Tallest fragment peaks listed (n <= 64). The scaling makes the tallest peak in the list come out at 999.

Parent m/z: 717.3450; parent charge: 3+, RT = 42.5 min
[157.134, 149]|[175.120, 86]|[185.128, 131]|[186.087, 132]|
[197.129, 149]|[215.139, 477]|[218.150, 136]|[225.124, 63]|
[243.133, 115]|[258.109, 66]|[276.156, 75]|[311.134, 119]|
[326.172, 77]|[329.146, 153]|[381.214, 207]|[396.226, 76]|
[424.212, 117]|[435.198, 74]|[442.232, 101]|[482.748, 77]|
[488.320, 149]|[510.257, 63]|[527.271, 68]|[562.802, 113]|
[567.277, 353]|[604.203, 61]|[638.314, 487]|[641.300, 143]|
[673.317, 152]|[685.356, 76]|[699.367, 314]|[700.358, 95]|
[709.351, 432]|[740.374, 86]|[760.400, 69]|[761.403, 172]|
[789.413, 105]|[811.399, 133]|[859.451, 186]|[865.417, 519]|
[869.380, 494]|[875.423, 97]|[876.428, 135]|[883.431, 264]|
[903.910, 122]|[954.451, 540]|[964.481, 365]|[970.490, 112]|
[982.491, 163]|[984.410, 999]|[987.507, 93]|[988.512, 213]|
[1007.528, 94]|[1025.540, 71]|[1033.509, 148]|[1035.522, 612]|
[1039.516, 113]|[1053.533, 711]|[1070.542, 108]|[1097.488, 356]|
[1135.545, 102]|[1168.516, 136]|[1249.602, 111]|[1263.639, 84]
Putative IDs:
#1 ELTGGRGPDVAIDC(cam)AAGEYAK (prob. 99%)
Elemental formula: C90H144N26O33S | Precursor mass error: +1.0 ppm | Matched intensity: 69% | Bond coverage: 13 of 20 | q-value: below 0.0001 | Order not fixed by the main ion series: E1-L2, T3-G4, G5-D9, A20-K21
Interpreted peaks:
157.134	int(AI-CO)
185.128	int(AI)
215.139	a_2
218.150	y_2
225.124	b_2-H2O
243.133	b_2
258.109	int(AGE)
326.172	b_3-H2O
329.146	int(AAGE)
381.214	y_3
435.198	y_8^2+
482.748	b_10-H2O^2+
510.257	y_4
527.271	b_11^2+
567.277	y_5
638.314	y_6
709.351	y_7
865.417	b_9-H2O
869.380	y_8
875.423	y_17^2+
883.431	b_9
954.451	y_19^2+
964.481	b_10-H2O
982.491	b_10
984.410	y_9
1025.540	a_11
1035.522	b_11-H2O
1053.533	b_11
1097.488	y_10
1168.516	y_11
1249.602	y_12-H2O
1263.639	b_13-H2O

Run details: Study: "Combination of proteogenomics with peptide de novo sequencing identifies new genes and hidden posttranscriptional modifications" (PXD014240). Sample species: Sordaria macrospora. Conditions of this sample: strain: R19027 (wild type); genotype: wild type; genome: PRJNA391581; material: mycelium; time: 7 days; medium: BMM liquid medium; method: trypsin digestion, pH 8. Peptides were generated by digestion with trypsin.